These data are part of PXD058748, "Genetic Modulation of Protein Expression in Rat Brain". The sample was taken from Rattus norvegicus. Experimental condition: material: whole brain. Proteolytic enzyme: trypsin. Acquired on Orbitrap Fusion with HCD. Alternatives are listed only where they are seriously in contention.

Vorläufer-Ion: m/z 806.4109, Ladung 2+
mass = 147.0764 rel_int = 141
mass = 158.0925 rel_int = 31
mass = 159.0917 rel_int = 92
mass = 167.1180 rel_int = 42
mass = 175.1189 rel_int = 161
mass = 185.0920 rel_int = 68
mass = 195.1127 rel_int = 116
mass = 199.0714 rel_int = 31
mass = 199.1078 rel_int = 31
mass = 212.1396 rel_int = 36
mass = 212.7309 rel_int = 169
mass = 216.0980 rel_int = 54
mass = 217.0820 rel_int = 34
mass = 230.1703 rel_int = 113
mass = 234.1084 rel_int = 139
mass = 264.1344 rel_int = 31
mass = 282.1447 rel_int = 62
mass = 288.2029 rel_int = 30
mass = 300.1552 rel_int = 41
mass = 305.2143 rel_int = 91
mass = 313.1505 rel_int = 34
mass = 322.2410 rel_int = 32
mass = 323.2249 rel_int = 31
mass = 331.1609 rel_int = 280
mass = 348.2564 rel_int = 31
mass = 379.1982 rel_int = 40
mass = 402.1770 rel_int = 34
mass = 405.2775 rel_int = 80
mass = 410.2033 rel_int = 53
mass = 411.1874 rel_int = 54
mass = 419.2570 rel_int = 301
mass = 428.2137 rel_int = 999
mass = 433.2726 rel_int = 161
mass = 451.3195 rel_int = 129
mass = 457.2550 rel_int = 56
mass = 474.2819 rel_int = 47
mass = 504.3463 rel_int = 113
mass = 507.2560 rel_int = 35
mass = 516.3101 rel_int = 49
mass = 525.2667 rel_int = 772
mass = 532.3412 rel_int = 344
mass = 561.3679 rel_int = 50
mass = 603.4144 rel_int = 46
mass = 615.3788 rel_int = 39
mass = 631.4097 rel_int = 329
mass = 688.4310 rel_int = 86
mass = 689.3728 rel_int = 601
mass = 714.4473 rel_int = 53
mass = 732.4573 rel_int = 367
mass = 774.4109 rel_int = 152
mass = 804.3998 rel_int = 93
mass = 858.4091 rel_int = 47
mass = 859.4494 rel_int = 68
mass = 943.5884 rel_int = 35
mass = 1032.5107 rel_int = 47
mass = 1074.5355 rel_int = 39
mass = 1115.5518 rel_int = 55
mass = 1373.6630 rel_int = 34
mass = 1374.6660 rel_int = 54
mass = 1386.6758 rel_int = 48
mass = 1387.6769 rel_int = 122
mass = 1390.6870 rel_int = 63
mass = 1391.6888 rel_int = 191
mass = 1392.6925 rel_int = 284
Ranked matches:
* [+304.2071]-QM[+15.9949]VEDSQWLR	very high, 99%
Modifications: a TMTpro tag on the N-terminus and oxidation on M2
Monoisotopic mass: 1610.8047 Da
Precursor mass error: +1.6 ppm
Bond coverage: 7 of 9
Organism: Rattus norvegicus
Ions assigned: 689.3728 = y5, 433.2726 = b1, 175.1189 = y1, 774.4109 = precursor-CH4SO++, 804.3998 = y6, 159.0917 = W immonium, 305.2143 = intact tag, 405.2775 = a1, 859.4494 = b5-CH4SO, 457.2550 = y3-NH3, 1115.5518 = y9-CH4SO, 516.3101 = b2-CH4SO, 474.2819 = y3, 1032.5107 = y8, 1074.5355 = b7-CH4SO, 615.3788 = b3-CH4SO, 158.0925 = y1-NH3, 288.2029 = y2